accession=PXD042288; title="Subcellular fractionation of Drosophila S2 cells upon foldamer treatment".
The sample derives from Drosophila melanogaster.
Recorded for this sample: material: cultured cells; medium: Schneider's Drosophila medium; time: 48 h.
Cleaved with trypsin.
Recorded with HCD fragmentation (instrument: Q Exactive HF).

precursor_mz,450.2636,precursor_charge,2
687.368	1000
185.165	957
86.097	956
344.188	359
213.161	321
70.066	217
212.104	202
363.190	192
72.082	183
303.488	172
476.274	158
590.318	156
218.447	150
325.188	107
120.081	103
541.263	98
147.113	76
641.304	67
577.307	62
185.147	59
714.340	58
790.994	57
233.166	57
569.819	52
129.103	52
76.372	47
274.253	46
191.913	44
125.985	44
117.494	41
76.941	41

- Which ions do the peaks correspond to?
  70.066 imm. P, 72.082 imm. V, 86.097 imm. L/I, 129.103 y1-H2O, 147.113 y1, 185.165 a2, 212.104 int PN, 213.161 b2, 325.188 int PNL, 344.188 y6²⁺, 363.190 y3, 476.274 y4, 541.263 int PNLSE, 590.318 y5, 687.368 y6

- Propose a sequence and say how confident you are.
  IVPNLSEK
Confidence: high
Lower-ranked matches: none found

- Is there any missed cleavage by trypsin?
  No, none.

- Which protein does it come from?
  Dipeptidyl peptidase 3 (DppIII, Q9VHR8), residues 179 to 186 (shared; other genes: 1).

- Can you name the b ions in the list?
  b2.